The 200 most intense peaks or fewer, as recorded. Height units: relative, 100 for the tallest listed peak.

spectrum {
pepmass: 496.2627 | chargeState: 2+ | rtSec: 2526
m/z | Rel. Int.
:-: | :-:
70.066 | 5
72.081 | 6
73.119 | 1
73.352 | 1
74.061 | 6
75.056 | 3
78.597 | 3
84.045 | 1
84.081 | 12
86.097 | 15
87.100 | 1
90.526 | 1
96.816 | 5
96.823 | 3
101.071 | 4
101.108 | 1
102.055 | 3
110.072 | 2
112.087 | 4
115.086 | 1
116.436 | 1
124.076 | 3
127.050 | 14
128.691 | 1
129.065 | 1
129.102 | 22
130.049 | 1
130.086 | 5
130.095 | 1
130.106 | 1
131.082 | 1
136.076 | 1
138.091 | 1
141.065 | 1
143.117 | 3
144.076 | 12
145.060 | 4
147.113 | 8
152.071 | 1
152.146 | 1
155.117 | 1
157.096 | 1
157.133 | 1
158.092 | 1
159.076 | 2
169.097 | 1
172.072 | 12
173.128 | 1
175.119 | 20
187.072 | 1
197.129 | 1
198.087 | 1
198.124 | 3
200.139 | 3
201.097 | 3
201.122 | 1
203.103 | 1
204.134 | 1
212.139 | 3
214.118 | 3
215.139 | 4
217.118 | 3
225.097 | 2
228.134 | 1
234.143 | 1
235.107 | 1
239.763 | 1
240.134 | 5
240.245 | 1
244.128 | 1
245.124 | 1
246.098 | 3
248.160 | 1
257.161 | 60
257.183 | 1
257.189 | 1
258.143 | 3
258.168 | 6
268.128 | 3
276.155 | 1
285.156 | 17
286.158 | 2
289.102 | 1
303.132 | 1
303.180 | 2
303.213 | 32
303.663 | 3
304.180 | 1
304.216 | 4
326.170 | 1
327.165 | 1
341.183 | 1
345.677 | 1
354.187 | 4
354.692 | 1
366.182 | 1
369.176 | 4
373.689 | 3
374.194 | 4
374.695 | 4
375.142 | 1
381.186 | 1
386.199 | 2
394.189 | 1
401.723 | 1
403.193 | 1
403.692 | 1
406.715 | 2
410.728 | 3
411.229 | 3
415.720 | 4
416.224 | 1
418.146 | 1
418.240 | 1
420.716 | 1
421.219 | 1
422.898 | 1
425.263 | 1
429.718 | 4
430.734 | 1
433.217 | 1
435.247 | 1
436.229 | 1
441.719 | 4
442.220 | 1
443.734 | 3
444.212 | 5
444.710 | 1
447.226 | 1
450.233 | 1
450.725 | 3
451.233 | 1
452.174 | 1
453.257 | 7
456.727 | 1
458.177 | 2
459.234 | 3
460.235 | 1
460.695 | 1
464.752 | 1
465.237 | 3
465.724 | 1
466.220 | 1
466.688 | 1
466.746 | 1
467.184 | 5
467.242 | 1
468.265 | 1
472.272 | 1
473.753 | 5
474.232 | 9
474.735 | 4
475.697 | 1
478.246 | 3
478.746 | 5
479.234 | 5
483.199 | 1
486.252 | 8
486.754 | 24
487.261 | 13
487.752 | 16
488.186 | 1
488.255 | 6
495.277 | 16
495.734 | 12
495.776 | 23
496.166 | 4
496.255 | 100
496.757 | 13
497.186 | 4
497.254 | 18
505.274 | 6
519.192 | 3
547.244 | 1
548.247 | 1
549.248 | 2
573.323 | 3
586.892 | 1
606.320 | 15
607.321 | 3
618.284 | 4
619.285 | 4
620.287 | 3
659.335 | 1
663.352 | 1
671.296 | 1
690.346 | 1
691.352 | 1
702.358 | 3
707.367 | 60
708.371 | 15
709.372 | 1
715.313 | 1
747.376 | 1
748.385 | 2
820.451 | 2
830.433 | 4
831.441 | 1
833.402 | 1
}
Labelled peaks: y1 +R (175.12) | y2 +K (303.21) | y3 +D (418.24) | y4 +S (505.27) | y5 +T (606.32) | y5++ (303.66) | y6 +T (707.37) | y6++ (354.19) | y7 +L (820.45) | y7++ (410.73) | b1 +[+57.0215]-N (172.07) | b2 +L (285.16) | b3 +T (386.20) | y1-NH3 (158.09) | y4-H2O (487.26) | y6-NH3 (690.35) | y6-NH3++ (345.68) | y7-H2O++ (401.72) | b2-NH3 (268.13) | b3-NH3 (369.18) | b6-H2O (671.30) | a1 (144.08) | a2 (257.16) | int(LT-H2O) (197.13) | int(TT) (203.10) | int(LT) (215.14) | int(DK) (244.13) | imm T (74.06) | imm K-NH3 (84.08) | imm L/I (86.10) | imm K (101.11) | imm R-NH3 (112.09) | imm L/I isotope (87.10) | b2 isotope (286.16) | y2 isotope (304.22) | y6++ isotope (354.69) | y7++ isotope (411.23) | y5 isotope (607.32) | y6-NH3 isotope (691.35) | y6 isotope (708.37) | y6 2nd isotope (709.37)
Proposed peptide: [+57.0215]-NLTTSDKR
Probability correct: 80%
Measured neutral mass: 990.511 Da

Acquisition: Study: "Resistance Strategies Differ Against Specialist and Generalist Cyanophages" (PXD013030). Sample conditions: organism: Synechococcus; treatment: uninfected. Proteolytic enzyme: trypsin. Fragmentation was carried out by HCD, with Q Exactive as the instrument.